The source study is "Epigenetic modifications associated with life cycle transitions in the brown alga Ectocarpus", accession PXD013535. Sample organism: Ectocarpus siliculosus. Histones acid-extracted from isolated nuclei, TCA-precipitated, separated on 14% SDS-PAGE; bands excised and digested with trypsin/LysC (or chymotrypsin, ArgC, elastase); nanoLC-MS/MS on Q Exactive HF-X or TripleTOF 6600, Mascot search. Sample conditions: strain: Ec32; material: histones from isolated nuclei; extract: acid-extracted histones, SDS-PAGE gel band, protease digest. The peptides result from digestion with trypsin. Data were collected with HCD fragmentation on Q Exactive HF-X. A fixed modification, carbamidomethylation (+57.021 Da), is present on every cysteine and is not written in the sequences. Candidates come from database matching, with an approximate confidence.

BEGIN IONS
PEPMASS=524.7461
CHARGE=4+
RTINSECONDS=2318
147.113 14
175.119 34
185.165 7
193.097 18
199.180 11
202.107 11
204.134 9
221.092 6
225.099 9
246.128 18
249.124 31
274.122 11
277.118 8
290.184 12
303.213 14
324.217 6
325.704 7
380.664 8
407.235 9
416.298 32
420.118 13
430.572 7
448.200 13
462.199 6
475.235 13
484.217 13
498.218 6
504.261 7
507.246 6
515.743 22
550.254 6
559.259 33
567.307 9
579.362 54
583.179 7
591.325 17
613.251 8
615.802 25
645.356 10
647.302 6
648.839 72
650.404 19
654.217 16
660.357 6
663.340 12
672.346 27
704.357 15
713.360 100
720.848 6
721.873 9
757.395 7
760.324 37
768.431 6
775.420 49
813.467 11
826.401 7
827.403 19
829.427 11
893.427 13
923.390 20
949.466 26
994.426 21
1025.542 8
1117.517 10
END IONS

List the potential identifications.
CSGDYAVLISHDEEKGTSK (confidence 99%)

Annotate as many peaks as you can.
y1: 147.113
b4: 420.118
y9²⁺: 515.743
y10-H2O²⁺: 550.254
y10²⁺: 559.259
b5: 583.179
y11²⁺: 615.802
b6: 654.217
y12-H2O²⁺: 663.340
y12²⁺: 672.346
y13-NH3²⁺: 713.360
y13²⁺: 721.873
y14²⁺: 757.395
y8: 893.427
b17-NH3²⁺: 923.390
y10: 1117.517